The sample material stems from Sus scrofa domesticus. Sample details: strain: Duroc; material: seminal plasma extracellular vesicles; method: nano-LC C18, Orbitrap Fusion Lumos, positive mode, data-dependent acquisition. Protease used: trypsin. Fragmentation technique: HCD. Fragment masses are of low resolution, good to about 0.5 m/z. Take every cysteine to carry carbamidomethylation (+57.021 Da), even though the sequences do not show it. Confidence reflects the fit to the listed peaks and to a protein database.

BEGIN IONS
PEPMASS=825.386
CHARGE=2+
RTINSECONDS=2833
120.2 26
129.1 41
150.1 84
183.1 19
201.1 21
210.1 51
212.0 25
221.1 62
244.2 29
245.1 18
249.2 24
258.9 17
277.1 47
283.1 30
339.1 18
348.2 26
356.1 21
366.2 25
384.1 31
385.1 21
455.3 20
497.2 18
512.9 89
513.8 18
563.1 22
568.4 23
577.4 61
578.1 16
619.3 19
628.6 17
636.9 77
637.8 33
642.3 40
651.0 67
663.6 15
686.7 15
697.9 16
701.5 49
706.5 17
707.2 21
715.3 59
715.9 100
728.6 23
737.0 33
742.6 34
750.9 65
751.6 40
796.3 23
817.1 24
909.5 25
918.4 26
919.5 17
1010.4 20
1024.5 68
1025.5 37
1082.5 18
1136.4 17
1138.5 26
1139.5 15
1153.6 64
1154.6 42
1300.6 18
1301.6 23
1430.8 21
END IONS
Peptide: [-17.0265]-QGNTKQRIDEFEAM
Est. probability: 0.99
Lower-ranked matches: none in contention
PTMs: cyclisation to pyroglutamate on the N-terminus; Calculated mass: 1648.7515 Da; Backbone bonds with an ion: 11 of 13; Neutral mass: 1648.757 Da
Assignments: 512.9 = b9(2+); 150.1 = y1; 1024.5 = b9; 651.0 = b11(2+); 750.9 = b13(2+); 1153.6 = b10; 221.1 = y2; 577.4 = b10(2+); 1154.6 = b10 isotope; 1025.5 = b9 isotope; 384.1 = b4; 283.1 = b3; 1138.5 = y9; 120.2 = imm. F; 366.2 = b4-18; 909.5 = b8; 796.3 = b7; 356.1 = a4; 455.3 = b8(2+); 1010.4 = y8; 497.2 = y4; 1300.6 = b11; 1139.5 = y9 isotope